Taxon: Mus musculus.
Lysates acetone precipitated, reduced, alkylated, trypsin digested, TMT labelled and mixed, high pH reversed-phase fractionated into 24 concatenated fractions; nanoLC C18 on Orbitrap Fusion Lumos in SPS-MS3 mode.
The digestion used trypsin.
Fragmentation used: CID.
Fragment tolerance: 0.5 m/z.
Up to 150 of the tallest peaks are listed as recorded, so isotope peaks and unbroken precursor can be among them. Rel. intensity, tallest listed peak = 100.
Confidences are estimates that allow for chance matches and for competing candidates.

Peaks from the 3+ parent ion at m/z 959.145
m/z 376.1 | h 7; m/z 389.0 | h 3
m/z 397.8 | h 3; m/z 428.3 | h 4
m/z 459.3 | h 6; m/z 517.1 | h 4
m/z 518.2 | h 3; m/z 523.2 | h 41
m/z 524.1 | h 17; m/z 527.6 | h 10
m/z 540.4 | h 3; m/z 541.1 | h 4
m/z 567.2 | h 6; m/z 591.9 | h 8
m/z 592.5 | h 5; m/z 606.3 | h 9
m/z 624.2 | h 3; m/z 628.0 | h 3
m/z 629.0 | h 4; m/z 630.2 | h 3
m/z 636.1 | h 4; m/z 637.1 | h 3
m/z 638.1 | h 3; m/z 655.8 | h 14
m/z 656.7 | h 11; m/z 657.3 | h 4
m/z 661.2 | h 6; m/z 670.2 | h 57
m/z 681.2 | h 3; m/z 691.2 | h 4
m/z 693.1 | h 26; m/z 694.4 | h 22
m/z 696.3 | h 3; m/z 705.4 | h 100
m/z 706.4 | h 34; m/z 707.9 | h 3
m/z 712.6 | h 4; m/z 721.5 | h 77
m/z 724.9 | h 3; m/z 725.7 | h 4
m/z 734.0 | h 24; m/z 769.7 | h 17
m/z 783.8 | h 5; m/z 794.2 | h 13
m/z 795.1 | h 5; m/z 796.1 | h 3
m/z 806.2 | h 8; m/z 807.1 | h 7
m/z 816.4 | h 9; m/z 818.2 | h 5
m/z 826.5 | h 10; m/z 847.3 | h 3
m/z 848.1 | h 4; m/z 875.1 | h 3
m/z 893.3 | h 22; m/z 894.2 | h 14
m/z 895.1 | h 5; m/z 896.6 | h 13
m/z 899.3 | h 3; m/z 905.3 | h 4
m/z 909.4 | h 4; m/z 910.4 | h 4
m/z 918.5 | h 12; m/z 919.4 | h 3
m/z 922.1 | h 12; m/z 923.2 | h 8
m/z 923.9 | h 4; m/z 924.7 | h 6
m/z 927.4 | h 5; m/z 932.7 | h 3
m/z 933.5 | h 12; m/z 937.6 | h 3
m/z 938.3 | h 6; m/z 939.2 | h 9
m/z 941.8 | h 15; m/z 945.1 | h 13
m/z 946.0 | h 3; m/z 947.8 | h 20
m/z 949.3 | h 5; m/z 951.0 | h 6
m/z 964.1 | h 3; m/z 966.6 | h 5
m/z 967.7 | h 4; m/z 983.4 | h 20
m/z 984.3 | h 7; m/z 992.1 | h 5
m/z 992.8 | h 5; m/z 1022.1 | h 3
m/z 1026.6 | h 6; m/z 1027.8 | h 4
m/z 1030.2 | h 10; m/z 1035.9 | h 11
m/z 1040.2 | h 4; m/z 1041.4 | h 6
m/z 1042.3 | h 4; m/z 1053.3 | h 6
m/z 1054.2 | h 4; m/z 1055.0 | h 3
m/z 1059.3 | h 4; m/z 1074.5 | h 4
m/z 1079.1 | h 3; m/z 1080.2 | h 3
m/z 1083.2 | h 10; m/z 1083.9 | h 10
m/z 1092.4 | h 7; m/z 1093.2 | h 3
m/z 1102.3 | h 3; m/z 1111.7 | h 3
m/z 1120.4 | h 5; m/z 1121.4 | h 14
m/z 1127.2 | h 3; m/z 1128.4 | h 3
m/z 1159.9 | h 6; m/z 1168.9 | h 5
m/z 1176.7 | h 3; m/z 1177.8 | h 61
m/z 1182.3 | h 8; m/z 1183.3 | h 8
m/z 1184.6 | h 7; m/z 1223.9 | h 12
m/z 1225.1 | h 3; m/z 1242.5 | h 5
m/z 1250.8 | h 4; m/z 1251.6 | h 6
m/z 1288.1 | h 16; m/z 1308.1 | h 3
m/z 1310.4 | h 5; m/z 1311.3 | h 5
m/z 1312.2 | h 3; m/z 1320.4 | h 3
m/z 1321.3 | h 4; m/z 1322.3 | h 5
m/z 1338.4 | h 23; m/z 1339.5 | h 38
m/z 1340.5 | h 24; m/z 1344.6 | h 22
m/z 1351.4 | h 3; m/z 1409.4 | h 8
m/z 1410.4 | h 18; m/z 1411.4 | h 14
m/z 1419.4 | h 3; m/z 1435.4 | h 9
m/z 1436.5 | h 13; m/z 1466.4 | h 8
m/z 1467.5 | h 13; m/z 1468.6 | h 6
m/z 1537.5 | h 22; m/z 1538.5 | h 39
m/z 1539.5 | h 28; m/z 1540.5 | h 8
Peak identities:
- 523.2: y(4)
- 524.1: y(4) iso1
- 567.2: b(3)
- 624.2: b(4)
- 636.1: y(5)
- 670.2: y(12) 2+
- 681.2: b(5)
- 693.1: y(6)
- 705.4: b(11) 2+
- 734.0: y(13) 2+
- 769.7: b(12) 2+
- 794.2: b(6)
- 795.1: b(6) iso1
- 806.2: y(7)
- 893.3: y(8)
- 894.2: y(8) iso1
- 918.5: b(15) 2+
- 1053.3: b(8)
- 1054.2: b(8) iso1
- 1083.2: b(18)-H2O 2+
- 1182.3: b(9)
- 1310.4: b(10)
- 1311.3: b(10) iso1
- 1338.4: y(12)
- 1409.4: b(11)
- 1537.5: b(12)
Match: [+229.1629]-SSYGGIQMEQVQPNSFSLGIFNSR
Match probability: 0.99
Mods: a TMT 6/10/11-plex tag on the N-terminus; Molecular formula: C123[13C]4H196N33[15N]O40S; Calculated monoisotopic mass: 2874.4173 Da; Cleavages seen: 15 of 23; Source protein: Immunoglobulin superfamily member 3 (Igsf3, Q6ZQA6); Residues: 479-502